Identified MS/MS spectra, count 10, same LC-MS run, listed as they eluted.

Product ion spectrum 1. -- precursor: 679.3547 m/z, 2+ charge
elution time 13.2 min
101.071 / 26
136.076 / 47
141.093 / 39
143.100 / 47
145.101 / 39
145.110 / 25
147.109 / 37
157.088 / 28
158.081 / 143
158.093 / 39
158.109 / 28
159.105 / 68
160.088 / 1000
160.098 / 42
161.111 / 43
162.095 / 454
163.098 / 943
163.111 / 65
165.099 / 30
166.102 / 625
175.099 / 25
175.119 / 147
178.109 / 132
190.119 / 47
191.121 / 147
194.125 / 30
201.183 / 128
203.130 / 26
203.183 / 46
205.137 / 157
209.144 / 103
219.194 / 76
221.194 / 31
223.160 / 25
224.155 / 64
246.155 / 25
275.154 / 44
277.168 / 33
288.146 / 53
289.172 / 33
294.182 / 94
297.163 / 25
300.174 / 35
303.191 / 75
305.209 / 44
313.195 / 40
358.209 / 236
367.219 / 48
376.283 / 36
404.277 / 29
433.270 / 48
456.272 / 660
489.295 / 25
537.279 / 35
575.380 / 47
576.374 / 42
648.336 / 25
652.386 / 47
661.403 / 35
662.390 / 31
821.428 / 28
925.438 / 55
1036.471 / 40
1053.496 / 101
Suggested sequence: [iTRAQ8plex]-QSTAEYQAR [very likely]
Fragment matches: {"175.119": "y(1)", "246.155": "y(2)", "537.279": "y(4)", "925.438": "y(8)", "433.270": "b(1)", "821.428": "b(5)", "158.093": "y(1)-NH3", "101.071": "Imm-Q", "136.076": "Imm-Y"}

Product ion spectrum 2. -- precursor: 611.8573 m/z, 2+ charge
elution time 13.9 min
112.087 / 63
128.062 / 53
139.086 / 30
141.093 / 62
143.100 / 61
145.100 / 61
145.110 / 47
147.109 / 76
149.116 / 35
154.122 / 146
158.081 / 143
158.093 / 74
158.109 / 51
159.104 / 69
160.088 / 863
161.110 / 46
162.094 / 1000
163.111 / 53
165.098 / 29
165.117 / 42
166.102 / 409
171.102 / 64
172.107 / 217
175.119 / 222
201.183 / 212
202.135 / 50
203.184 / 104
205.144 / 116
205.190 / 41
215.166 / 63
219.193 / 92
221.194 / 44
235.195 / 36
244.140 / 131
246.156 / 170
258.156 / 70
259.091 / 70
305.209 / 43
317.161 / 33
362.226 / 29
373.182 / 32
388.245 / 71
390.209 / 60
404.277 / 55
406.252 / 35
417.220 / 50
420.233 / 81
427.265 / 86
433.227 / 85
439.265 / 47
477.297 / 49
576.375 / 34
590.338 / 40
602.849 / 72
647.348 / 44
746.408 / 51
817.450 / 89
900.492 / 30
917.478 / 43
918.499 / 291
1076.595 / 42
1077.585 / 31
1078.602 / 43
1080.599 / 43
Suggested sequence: [iTRAQ8plex]-TAVAVSNTR [very likely]
Fragment matches: {"175.119": "y(1)", "390.209": "y(3)", "647.348": "y(6)", "746.408": "y(7)", "817.450": "y(8)", "477.297": "b(2)", "158.093": "y(1)-NH3", "258.156": "y(2)-H2O", "373.182": "y(3)-NH3", "602.849": "precursor-H2O^2", "112.087": "Imm-R-NH3"}

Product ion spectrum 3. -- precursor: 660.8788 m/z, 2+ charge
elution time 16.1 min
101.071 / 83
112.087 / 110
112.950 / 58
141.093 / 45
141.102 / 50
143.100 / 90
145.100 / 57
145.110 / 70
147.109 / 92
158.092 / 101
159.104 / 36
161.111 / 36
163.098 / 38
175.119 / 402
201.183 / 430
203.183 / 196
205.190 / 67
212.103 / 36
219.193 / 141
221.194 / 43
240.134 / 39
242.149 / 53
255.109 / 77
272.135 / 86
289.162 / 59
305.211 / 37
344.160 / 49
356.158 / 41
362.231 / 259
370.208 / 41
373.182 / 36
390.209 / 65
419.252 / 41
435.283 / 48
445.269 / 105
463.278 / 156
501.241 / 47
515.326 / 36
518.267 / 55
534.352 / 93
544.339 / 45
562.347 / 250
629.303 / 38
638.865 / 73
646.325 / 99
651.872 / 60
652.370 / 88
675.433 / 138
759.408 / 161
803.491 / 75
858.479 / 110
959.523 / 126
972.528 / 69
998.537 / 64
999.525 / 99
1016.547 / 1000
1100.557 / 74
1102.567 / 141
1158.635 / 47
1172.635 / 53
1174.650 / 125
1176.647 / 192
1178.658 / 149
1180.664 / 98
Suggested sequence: [iTRAQ8plex]-GTVLQQTNR [near certain]
Fragment matches: {"175.119": "y(1)", "289.162": "y(2)", "390.209": "y(3)", "518.267": "y(4)", "646.325": "y(5)", "759.408": "y(6)", "858.479": "y(7)", "959.523": "y(8)", "362.231": "b(1)", "463.278": "b(2)", "562.347": "b(3)", "675.433": "b(4)", "803.491": "b(5)", "158.092": "y(1)-NH3", "272.135": "y(2)-NH3", "373.182": "y(3)-NH3", "501.241": "y(4)-NH3", "629.303": "y(5)-NH3", "445.269": "b(2)-H2O", "544.339": "b(3)-H2O", "435.283": "a(2)", "534.352": "a(3)", "651.872": "precursor-H2O^2", "652.370": "precursor-NH3^2", "370.208": "int. LQQ", "101.071": "Imm-Q", "112.087": "Imm-R-NH3", "305.211": "intact tag"}

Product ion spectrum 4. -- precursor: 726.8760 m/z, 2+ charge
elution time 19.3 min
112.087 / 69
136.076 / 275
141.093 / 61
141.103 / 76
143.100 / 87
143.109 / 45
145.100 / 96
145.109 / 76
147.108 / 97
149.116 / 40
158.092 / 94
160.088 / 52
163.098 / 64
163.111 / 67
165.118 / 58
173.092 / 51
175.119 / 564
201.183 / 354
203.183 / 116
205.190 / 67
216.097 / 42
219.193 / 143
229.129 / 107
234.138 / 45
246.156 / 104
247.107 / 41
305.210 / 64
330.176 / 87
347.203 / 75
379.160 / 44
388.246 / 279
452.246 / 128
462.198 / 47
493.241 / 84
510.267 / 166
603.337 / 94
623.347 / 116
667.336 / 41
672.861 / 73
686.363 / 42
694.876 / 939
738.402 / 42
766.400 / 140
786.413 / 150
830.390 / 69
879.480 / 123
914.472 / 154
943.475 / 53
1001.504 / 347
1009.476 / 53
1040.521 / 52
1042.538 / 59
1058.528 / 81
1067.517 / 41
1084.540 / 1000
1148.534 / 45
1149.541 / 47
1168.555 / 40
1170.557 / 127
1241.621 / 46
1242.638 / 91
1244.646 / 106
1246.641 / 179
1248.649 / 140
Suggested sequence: [iTRAQ8plex]-M[Oxidation]SQYIYTAR [near certain]
Fragment matches: {"175.119": "y(1)", "246.156": "y(2)", "347.203": "y(3)", "510.267": "y(4)", "623.347": "y(5)", "786.413": "y(6)", "914.472": "y(7)", "1001.504": "y(8)", "452.246": "b(1)", "667.336": "b(3)", "943.475": "b(5)", "158.092": "y(1)-NH3", "229.129": "y(2)-NH3", "330.176": "y(3)-NH3", "493.241": "y(4)-NH3", "603.337": "b(3)-CH4SO", "766.400": "b(4)-CH4SO", "879.480": "b(5)-CH4SO", "694.876": "precursor-CH4SO^2", "379.160": "int. SQY", "112.087": "Imm-R-NH3", "136.076": "Imm-Y", "305.210": "intact tag"}

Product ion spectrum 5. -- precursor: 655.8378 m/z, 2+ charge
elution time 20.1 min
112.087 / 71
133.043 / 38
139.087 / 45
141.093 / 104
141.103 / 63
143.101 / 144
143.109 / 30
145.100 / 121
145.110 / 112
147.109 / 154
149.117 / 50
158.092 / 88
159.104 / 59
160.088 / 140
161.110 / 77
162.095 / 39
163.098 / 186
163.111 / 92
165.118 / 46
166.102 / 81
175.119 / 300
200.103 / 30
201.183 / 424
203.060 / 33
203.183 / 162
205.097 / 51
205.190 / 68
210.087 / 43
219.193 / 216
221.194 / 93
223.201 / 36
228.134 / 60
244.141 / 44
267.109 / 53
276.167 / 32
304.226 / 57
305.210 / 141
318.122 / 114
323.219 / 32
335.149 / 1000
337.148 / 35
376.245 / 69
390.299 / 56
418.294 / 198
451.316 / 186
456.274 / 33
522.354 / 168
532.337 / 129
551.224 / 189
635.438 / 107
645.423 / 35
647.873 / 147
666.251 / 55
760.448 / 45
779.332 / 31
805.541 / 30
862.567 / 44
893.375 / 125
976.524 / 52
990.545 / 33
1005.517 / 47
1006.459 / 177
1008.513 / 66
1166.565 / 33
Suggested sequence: [iTRAQ8plex]-INIDTDC[Carbamidomethyl]R [near certain]
Fragment matches: {"175.119": "y(1)", "335.149": "y(2)", "551.224": "y(4)", "666.251": "y(5)", "779.332": "y(6)", "893.375": "y(7)", "418.294": "b(1)", "532.337": "b(2)", "645.423": "b(3)", "760.448": "b(4)", "976.524": "b(6)", "158.092": "y(1)-NH3", "318.122": "y(2)-NH3", "267.109": "y(4)-H2O^2", "390.299": "a(1)", "112.087": "Imm-R-NH3", "133.043": "Imm-C(cam)", "305.210": "intact tag"}

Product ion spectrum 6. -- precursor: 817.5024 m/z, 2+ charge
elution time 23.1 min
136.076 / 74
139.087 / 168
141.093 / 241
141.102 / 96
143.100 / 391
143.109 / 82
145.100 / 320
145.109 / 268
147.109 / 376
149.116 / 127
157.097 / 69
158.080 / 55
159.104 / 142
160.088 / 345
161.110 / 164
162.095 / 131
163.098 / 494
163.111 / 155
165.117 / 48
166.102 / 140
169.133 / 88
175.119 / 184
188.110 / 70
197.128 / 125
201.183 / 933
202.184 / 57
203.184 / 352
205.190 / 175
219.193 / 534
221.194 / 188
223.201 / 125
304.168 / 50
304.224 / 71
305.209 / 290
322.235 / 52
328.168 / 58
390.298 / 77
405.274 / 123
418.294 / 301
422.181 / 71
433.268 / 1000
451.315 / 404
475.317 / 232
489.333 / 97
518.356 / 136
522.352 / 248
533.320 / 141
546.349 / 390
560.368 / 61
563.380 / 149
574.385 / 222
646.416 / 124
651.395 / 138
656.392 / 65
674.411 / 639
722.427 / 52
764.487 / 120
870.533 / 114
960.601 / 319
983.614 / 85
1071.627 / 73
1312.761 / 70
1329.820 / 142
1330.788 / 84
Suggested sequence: [iTRAQ8plex]-QLQPVIEAK[iTRAQ8plex] [near certain]
Fragment matches: {"451.315": "y(1)", "522.352": "y(2)", "651.395": "y(3)", "764.487": "y(4)", "960.601": "y(6)", "433.268": "b(1)", "546.349": "b(2)", "674.411": "b(3)", "870.533": "b(5)", "983.614": "b(6)", "1071.627": "y(7)-NH3", "656.392": "b(3)-H2O", "405.274": "a(1)", "518.356": "a(2)", "646.416": "a(3)", "305.209": "intact tag"}

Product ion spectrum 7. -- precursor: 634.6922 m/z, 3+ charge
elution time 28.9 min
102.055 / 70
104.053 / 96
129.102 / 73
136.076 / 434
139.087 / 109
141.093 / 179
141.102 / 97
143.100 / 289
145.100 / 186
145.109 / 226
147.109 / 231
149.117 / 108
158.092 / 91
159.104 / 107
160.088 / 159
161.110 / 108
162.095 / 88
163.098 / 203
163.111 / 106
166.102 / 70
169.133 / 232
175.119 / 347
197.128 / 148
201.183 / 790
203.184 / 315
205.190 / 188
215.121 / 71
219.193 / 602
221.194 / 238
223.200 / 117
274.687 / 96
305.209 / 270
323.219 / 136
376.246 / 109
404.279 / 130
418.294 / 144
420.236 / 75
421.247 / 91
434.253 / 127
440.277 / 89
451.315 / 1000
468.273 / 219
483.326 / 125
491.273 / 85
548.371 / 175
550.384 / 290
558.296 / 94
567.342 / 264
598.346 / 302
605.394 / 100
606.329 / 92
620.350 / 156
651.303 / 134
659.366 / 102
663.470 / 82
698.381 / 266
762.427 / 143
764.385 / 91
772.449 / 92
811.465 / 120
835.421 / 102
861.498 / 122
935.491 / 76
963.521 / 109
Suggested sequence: [iTRAQ8plex]-ADC[Carbamidomethyl]IAM[Oxidation]SGLLVK[iTRAQ8plex] [near certain]
Fragment matches: {"451.315": "y(1)", "550.384": "y(2)", "663.470": "y(3)", "376.246": "b(1)", "491.273": "b(2)", "651.303": "b(3)", "764.385": "b(4)", "835.421": "b(5)", "104.053": "Imm-M", "305.209": "intact tag"}

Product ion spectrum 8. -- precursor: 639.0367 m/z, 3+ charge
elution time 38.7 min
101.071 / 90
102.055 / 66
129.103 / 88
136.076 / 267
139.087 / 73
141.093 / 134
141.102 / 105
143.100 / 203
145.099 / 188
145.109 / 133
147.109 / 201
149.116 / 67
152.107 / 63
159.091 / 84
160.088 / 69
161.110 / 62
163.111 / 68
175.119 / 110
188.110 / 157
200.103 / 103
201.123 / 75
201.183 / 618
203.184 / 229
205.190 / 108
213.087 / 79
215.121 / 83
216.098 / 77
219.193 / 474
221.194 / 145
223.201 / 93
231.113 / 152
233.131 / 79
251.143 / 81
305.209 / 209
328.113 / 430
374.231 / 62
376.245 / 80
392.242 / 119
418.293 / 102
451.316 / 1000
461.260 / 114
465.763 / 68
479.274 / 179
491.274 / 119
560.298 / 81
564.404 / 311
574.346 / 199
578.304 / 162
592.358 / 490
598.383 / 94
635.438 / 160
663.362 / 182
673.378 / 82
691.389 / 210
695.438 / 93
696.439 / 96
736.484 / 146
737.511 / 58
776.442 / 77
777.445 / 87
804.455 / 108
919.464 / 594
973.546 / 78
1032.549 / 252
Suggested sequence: [iTRAQ8plex]-SSLPDDLFTAIK[iTRAQ8plex] [near certain]
Fragment matches: {"451.316": "y(1)", "564.404": "y(2)", "635.438": "y(3)", "736.484": "y(4)", "392.242": "b(1)", "479.274": "b(2)", "592.358": "b(3)", "919.464": "b(6)", "1032.549": "b(7)", "461.260": "b(2)-H2O", "574.346": "b(3)-H2O", "328.113": "int. PDD", "305.209": "intact tag"}

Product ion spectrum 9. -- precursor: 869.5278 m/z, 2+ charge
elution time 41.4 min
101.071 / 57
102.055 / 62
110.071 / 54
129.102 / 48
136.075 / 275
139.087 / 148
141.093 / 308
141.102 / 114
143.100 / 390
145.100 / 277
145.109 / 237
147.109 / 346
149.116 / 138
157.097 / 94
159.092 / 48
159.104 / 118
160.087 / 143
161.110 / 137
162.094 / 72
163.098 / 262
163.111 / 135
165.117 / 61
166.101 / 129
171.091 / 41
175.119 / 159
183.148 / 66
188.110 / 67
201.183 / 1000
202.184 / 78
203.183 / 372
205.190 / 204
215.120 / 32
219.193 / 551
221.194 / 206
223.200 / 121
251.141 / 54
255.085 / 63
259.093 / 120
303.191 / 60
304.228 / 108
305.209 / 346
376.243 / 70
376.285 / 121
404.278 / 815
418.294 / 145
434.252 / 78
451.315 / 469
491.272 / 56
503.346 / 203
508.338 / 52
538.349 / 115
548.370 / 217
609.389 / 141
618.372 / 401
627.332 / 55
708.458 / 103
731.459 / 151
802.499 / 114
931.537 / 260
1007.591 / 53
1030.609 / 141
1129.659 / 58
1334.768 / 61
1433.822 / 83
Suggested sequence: [iTRAQ8plex]-VVDLAEVVASK[iTRAQ8plex] [near certain]
Fragment matches: {"451.315": "y(1)", "538.349": "y(2)", "609.389": "y(3)", "708.458": "y(4)", "1007.591": "y(7)", "1334.768": "y(10)", "404.278": "b(1)", "503.346": "b(2)", "618.372": "b(3)", "731.459": "b(4)", "802.499": "b(5)", "931.537": "b(6)", "1030.609": "b(7)", "1129.659": "b(8)", "376.285": "a(1)", "102.055": "Imm-E", "305.209": "intact tag"}

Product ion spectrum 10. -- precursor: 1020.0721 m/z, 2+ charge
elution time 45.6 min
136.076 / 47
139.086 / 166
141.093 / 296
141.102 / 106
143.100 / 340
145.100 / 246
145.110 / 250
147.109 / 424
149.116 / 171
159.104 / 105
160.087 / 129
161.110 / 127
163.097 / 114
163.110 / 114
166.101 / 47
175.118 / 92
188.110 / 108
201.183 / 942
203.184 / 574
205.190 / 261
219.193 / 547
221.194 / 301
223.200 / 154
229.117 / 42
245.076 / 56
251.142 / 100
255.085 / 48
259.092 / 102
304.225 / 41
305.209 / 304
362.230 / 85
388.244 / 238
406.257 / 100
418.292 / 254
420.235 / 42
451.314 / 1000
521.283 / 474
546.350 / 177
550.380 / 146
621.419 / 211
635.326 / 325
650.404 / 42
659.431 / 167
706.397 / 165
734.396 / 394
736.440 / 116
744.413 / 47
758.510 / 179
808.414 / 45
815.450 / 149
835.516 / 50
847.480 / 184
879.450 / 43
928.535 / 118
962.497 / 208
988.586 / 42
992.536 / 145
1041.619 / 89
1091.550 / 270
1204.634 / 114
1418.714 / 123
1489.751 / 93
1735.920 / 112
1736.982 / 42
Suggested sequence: [iTRAQ8plex]-TDNVIDELVDAVK[iTRAQ8plex] [near certain]
Fragment matches: {"451.314": "y(1)", "550.380": "y(2)", "621.419": "y(3)", "736.440": "y(4)", "835.516": "y(5)", "406.257": "b(1)", "521.283": "b(2)", "635.326": "b(3)", "734.396": "b(4)", "847.480": "b(5)", "962.497": "b(6)", "1091.550": "b(7)", "1204.634": "b(8)", "1418.714": "b(10)", "1489.751": "b(11)", "706.397": "a(4)", "305.209": "intact tag"}

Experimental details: The analysed material came from Microcystis aeruginosa. Cells ground in liquid nitrogen, TCA/acetone precipitation, SDT lysis, FASP trypsin digestion, 8-plex iTRAQ labelling, pooled, SCX fractionation into 15 fractions, C18 nanoLC-MS/MS (60 min) on Q Exactive, positive mode, top-10 HCD. Experimental condition: strain: FACHB-905; material: cells; medium: BG-11 with varied phosphorus; time: 7 days; mixed conditions: phosphorus 5.4 mg/L (2 replicates), 0.054 mg/L (3 replicates), 0 mg/L (3 replicates); fraction: SCX fraction 5. The protein sample was treated with trypsin for digestion. Spectra were acquired by HCD fragmentation; the instrument was Q Exactive HF.